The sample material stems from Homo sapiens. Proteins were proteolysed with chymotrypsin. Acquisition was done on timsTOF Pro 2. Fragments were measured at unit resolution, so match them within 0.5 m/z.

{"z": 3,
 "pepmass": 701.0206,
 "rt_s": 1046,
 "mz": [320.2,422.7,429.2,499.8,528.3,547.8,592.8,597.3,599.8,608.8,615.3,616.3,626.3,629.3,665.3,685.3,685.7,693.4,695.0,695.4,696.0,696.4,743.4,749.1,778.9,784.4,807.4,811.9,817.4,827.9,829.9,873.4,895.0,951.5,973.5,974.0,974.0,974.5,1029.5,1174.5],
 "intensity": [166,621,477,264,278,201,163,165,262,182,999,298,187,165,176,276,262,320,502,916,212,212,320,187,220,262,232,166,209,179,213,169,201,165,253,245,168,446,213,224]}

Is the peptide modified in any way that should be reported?
No, nothing to report.

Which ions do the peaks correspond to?
y4 (429.2); y5 (528.3); y6 (615.3); y7 (743.4); y8++ (422.7); y15++ (829.9); b9 (1029.5); b11++ (629.3); b18++ (973.5); y6-H2O (597.3); b15-H2O++ (827.9); precursor-H2O+++ (695.0); y6 13C (616.3)

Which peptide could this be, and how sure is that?
SNLQIRETSLDTKSVSEGH (very strong)

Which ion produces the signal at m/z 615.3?
m/z 615.3 corresponds to y6, i.e. the last 6 residues (SVSEGH), charge 1+.

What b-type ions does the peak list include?
b9, b11 and b18.

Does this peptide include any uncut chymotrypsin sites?
Total missed: 2 (after L3 and L10).